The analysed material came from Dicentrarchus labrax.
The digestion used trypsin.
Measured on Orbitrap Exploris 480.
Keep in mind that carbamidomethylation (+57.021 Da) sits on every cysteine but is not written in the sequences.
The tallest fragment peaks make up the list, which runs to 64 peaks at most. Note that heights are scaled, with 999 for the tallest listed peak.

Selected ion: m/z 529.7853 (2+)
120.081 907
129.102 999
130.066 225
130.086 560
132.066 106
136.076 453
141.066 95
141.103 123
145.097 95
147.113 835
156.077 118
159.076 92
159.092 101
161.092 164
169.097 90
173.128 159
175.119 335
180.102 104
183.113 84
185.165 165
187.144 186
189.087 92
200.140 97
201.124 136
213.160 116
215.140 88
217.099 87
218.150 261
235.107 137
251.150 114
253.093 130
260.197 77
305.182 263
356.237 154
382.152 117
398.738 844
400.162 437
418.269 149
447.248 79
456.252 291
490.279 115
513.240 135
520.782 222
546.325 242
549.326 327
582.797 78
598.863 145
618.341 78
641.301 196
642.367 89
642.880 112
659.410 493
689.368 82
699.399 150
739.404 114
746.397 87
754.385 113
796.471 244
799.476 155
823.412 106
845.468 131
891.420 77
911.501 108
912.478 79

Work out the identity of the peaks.
147.113	y1
218.150	y2
305.182	y3
418.269	y4
546.325	y5
659.410	y6
796.471	y7
398.738	y7 2+
911.501	y8
456.252	y8 2+
400.162	b3
513.240	b4
641.301	b5
754.385	b6
129.102	y1-H2O
130.086	y1-NH3
200.140	y2-H2O
201.124	y2-NH3
447.248	y8-H2O 2+
382.152	b3-H2O
823.412	b7-H2O
235.107	a2
520.782	precursor-H2O 2+
141.066	int(SA-H2O)
159.076	int(SA)
251.150	int(HL)
253.093	int(DH)
120.081	imm. F

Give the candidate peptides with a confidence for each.
FDHLQLSAK (near certain)

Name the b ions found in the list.
b3, b4, b5 and b6.